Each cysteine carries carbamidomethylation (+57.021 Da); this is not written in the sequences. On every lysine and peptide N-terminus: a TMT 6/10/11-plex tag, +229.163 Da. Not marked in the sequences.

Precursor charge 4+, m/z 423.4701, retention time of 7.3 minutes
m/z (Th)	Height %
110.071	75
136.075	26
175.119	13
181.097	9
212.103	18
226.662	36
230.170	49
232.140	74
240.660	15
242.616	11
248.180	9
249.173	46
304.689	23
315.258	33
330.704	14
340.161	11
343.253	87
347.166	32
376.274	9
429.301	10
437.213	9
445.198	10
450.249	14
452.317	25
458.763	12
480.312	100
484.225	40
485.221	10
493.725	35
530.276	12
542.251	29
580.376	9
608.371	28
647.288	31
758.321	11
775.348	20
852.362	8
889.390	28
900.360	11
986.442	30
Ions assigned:
175.119: y1
232.140: y2
347.166: y3
484.225: y4
242.616: y4²⁺
647.288: y5
775.348: y6
889.390: y7
445.198: y7²⁺
986.442: y8
493.725: y8²⁺
542.251: y9²⁺
343.253: b1
480.312: b2
240.660: b2²⁺
608.371: b3
304.689: b3²⁺
458.763: b6²⁺
758.321: y6-NH3
450.249: b6-NH3²⁺
315.258: a1
452.317: a2
580.376: a3
212.103: int(PN)
340.161: int(PNQ)
437.213: int(QPPN)
110.071: imm(H)
136.075: imm(Y)
230.170: cleaved tag
Possible sequences: {"IHQPPNQYHDGR": "almost certain, 99%"}
PTMs: only the fixed ones
Theoretical neutral mass: 1689.8538 Da
Error: -1.5 ppm
Explained intensity: 84%
Bonds covered: 11 of 11
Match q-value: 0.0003
From protein: Uncharacterized protein (CTHT_0002140, G0RZ92)
Protein's organism: Chaetomium thermophilum
Precursor neutral mass: 1689.851 Da
Stretches of unproven order: none

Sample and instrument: Sample source (organism): Thermochaetoides thermophila. Recorded for this sample: strain: CGMCC 3.17990; material: mycelium; medium: CCM medium; time: 3 days growth; temperature: 30, 50 and 55 °C mixed in one TMT set; fraction: 1. Cleaved with trypsin. Instrument = Q Exactive Plus; fragmentation = HCD.